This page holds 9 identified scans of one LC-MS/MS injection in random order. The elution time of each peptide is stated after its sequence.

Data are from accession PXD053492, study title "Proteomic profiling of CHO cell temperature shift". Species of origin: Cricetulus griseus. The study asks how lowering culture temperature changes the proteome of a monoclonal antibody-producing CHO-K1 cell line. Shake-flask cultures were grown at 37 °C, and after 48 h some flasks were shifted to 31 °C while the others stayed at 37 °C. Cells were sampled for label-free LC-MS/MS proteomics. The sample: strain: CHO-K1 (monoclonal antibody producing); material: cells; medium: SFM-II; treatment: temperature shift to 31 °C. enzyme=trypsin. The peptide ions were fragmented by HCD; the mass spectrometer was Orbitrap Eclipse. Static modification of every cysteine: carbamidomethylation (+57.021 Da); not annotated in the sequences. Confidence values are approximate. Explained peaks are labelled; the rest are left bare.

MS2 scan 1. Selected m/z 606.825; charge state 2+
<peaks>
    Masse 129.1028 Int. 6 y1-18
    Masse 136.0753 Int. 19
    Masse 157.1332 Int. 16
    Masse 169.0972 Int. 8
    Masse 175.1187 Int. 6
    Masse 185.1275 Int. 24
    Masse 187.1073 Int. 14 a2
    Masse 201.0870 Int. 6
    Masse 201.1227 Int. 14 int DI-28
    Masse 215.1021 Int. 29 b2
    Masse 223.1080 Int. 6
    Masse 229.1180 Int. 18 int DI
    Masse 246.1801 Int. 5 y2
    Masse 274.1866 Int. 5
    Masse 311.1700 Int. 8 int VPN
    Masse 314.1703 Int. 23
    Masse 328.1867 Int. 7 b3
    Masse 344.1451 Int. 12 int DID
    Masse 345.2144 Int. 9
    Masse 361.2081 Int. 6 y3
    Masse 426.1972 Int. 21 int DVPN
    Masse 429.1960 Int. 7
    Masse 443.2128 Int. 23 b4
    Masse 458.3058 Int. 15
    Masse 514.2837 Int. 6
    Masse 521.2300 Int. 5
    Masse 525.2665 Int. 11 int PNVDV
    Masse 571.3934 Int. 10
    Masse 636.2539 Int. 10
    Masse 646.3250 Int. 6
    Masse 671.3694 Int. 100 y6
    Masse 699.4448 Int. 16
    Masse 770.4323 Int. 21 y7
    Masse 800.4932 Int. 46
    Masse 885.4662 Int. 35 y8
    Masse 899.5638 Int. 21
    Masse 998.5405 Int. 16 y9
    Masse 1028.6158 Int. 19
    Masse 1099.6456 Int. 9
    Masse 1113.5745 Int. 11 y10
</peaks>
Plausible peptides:
#1 VDIDVPNVDVK - 0.99
Likely co-fragmented peptide: LAEVTQIAIVR (2+, m/z 606.87): y1 175.1187, b2 185.1275, y2 274.1866, b3 314.1703, y4 458.3058, b5 514.2837, y5 571.3934, y6 699.4448, y7 800.4932, y8 899.5638, y10 1099.6456
Elution time: 78.0 minutes

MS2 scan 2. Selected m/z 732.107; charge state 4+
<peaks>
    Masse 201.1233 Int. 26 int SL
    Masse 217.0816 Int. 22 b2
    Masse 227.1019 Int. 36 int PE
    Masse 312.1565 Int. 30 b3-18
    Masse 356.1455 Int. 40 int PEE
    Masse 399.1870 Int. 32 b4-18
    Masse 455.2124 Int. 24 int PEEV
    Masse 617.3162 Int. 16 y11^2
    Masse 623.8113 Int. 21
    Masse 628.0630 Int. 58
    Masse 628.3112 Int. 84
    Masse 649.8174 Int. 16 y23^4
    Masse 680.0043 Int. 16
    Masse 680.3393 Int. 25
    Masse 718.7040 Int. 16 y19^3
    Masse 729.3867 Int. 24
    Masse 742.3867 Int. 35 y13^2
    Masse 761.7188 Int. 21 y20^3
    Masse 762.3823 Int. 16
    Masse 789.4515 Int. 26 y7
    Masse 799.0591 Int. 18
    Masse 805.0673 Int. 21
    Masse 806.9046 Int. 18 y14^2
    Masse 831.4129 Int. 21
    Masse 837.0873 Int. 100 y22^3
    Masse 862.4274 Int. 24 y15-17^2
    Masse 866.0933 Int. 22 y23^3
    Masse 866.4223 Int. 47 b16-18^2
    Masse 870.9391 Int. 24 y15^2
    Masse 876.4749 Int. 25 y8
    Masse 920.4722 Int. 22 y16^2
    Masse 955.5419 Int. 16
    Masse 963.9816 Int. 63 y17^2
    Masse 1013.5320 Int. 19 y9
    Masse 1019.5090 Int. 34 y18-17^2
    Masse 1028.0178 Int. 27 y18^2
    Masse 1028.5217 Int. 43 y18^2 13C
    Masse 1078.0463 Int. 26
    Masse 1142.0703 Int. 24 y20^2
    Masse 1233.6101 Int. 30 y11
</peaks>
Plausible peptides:
#1 ESLSPEEVQSVQEHLGYHSDSLLSVR - 0.99
Elution time: 91.1 minutes

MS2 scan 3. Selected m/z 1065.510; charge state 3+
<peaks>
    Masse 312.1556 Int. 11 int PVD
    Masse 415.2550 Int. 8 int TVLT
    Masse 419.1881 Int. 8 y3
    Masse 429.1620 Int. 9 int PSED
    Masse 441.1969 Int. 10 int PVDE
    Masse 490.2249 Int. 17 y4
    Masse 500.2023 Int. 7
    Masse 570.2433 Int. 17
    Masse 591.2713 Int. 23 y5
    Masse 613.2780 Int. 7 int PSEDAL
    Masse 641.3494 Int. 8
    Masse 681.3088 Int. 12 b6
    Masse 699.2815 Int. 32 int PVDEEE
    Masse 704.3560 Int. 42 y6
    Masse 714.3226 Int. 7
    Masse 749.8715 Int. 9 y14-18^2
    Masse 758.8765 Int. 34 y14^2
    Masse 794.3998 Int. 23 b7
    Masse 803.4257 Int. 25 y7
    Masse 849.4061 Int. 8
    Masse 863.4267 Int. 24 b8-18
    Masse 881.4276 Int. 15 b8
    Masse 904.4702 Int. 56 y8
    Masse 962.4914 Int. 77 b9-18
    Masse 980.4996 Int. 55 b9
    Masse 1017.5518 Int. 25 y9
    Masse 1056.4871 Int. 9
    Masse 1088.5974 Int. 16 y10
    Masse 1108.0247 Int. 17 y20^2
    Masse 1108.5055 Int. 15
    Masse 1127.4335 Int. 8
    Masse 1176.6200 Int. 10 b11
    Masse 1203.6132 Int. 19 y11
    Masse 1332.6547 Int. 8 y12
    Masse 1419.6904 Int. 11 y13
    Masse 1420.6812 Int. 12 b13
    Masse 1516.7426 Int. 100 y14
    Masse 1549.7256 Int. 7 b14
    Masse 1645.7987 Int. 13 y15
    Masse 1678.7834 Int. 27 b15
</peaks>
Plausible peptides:
#1 ISHLDDLSVPVDEEEPSEDALTVLTAEDR - 0.99
Elution time: 112.1 minutes

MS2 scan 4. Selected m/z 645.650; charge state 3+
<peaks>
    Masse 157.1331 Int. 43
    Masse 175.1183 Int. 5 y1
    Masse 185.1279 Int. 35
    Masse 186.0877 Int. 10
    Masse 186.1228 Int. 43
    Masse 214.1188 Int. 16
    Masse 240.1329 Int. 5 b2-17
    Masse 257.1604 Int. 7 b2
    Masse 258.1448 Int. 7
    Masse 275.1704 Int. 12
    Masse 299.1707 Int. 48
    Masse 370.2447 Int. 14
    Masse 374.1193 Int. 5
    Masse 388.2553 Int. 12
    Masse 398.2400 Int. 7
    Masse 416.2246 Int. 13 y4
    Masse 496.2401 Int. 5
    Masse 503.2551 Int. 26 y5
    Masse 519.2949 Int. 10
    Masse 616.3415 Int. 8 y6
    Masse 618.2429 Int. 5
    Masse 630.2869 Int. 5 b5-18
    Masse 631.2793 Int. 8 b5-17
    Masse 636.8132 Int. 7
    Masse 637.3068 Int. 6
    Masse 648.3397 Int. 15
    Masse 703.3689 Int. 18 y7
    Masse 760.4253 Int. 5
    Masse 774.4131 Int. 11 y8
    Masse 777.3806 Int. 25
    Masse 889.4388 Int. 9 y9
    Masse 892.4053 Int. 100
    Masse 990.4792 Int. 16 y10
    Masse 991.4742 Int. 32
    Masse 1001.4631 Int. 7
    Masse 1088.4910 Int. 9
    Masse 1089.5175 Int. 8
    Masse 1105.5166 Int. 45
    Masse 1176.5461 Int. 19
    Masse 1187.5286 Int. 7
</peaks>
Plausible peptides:
#1 QKEFDPTVTDASLSGPSR - 0.99
Elution time: 61.3 minutes

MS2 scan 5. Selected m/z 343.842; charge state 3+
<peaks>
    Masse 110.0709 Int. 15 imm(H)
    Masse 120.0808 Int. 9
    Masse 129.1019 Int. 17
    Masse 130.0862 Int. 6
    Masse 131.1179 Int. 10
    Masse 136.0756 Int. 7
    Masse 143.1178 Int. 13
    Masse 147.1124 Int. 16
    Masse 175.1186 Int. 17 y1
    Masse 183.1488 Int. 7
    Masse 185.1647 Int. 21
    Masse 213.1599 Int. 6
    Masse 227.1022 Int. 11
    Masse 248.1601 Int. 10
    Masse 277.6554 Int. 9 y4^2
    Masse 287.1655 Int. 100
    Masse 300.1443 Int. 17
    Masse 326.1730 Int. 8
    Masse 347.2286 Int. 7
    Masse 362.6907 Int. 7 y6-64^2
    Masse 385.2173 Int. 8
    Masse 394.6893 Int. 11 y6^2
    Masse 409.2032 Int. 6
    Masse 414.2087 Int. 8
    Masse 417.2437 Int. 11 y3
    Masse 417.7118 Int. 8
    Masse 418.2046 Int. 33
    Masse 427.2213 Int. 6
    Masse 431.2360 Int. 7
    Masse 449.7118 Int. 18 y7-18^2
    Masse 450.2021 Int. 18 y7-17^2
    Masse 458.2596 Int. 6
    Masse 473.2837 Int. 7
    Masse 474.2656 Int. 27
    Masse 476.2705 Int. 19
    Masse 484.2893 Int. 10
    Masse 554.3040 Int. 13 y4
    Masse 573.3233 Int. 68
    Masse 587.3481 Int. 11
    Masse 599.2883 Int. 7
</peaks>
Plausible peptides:
#1 LQSM[Oxidation]HLER - 0.98
Elution time: 32.3 minutes

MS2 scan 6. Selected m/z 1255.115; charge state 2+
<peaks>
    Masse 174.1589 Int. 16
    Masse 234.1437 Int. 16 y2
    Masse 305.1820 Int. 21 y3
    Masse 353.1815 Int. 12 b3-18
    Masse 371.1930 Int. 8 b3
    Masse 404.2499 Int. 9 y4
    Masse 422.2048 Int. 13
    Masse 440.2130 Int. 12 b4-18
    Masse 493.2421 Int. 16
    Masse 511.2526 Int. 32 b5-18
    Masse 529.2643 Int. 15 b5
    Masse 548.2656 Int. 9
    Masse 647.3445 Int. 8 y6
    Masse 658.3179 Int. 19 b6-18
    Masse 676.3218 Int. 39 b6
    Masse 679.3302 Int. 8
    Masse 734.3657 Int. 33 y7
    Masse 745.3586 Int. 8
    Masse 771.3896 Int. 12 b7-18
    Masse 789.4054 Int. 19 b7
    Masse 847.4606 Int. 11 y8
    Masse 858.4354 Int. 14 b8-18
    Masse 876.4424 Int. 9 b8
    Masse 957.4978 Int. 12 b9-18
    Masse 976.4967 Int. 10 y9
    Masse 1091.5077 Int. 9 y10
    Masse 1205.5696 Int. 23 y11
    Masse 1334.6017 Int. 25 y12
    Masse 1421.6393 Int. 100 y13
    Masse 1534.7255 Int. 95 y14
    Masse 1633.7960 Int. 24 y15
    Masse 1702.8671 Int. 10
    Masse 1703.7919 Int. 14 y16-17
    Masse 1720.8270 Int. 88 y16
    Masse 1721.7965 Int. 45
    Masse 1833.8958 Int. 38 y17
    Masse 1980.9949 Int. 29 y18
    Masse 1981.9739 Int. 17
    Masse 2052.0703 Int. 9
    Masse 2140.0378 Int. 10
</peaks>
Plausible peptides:
#1 EIQSAFISVLSENDELSQDVASK - 0.99
Elution time: 117.2 minutes

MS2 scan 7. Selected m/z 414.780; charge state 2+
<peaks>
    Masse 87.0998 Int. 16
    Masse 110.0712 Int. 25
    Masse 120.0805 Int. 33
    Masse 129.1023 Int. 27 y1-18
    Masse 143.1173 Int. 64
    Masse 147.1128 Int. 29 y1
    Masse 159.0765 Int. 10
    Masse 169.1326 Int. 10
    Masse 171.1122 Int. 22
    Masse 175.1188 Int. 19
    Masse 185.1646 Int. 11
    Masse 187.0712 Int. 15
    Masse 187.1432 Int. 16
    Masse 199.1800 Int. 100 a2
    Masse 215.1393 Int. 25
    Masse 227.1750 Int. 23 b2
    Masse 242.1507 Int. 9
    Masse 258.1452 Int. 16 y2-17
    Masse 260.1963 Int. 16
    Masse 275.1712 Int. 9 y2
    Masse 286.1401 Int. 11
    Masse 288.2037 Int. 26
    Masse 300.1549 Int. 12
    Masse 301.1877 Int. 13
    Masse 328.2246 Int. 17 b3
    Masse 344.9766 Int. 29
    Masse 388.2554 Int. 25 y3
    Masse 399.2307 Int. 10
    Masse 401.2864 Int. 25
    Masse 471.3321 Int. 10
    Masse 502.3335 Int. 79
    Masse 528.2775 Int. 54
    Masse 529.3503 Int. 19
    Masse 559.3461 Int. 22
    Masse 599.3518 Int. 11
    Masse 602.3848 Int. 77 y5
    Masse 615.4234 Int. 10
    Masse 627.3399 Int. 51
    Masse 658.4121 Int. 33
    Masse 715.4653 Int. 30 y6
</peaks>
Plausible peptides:
#1 LLTLLQK - 0.98
Elution time: 68.7 minutes

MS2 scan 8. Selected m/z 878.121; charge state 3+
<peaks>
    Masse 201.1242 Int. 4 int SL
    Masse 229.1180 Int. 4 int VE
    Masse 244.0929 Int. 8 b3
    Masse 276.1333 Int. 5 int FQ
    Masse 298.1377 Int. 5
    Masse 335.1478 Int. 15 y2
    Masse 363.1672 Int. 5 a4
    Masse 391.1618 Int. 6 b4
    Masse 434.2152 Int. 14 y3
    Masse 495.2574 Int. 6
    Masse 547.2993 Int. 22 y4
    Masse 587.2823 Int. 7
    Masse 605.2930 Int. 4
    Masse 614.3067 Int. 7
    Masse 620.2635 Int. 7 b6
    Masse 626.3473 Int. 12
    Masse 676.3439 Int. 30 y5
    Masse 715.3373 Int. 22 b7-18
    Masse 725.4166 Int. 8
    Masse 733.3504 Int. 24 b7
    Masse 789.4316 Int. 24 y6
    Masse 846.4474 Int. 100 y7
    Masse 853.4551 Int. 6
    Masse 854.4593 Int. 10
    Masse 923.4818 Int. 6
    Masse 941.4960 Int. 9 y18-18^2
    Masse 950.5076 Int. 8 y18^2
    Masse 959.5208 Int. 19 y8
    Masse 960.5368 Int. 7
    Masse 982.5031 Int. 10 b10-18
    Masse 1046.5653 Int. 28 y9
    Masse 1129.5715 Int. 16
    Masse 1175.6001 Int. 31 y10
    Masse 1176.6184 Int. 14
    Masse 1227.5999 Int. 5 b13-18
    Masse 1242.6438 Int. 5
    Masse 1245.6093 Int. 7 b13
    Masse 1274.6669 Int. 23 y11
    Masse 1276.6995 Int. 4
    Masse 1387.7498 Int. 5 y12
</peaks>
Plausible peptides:
#1 GADFQTLPIGSSAIVESLGLELVCR - 0.99
Elution time: 137.5 minutes

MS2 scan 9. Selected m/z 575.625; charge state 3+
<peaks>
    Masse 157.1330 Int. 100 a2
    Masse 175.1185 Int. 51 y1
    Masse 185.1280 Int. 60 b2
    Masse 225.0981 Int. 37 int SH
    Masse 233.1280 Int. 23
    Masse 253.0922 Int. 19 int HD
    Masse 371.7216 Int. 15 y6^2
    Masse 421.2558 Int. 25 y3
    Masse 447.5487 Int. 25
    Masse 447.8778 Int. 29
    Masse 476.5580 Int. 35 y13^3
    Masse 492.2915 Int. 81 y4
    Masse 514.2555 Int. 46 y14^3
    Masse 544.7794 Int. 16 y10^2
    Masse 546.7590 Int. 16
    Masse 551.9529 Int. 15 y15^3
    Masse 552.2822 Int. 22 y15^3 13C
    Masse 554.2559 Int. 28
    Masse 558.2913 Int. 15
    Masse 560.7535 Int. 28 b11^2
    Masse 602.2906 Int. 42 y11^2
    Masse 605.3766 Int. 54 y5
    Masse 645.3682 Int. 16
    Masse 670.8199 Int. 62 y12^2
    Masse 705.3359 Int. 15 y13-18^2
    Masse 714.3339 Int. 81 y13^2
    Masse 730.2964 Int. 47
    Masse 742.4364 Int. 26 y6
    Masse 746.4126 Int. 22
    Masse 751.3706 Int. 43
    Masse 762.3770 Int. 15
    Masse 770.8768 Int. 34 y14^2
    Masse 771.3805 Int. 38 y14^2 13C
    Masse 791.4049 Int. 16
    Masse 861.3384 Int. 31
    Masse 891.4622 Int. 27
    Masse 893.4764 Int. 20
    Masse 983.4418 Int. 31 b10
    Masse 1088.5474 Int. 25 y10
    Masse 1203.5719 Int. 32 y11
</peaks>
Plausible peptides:
#1 ALLSHDSGSDHLAFVR - 0.99
Elution time: 60.0 minutes